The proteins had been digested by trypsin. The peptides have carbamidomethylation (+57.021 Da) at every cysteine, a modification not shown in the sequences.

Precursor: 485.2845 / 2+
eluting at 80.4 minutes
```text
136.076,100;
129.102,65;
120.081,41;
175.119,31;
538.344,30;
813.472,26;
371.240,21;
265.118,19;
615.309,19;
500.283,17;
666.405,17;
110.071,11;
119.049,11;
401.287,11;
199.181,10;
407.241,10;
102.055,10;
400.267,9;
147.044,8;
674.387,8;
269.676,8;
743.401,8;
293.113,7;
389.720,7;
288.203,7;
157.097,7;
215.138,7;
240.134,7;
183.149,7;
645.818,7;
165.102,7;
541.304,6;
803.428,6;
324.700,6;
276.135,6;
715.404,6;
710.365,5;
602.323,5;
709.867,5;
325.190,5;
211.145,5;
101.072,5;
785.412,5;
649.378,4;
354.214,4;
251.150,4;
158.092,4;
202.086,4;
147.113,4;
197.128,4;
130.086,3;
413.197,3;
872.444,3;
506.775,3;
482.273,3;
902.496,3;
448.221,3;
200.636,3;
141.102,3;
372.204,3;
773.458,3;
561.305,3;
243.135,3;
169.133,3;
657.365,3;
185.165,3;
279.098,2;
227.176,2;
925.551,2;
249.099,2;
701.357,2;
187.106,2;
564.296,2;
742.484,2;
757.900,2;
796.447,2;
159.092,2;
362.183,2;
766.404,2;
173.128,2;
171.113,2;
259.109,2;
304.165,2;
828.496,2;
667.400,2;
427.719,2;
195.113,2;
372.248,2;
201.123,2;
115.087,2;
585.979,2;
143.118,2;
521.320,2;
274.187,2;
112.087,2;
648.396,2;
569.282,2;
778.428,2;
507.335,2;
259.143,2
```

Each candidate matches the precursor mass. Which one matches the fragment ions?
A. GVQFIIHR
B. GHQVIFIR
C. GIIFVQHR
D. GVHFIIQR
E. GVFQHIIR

The peptide is GVFQHIIR (E).

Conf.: 0.99
Peaks accounted for: 175.119 [y1]; 288.203 [y2]; 401.287 [y3]; 538.344 [y4]; 269.676 [y4++]; 666.405 [y5]; 813.472 [y6]; 407.241 [y6++]; 157.097 [b2]; 304.165 [b3]; 569.282 [b5]; 158.092 [y1-NH3]; 521.320 [y4-NH3]; 649.378 [y5-NH3]; 325.190 [y5-NH3++]; 796.447 [y6-NH3]; 778.428 [b7-NH3]; 389.720 [b7-NH3++]; 129.102 [a2]; 101.072 [immonium Q]; 110.071 [immonium H]; 112.087 [immonium R-NH3]; 120.081 [immonium F]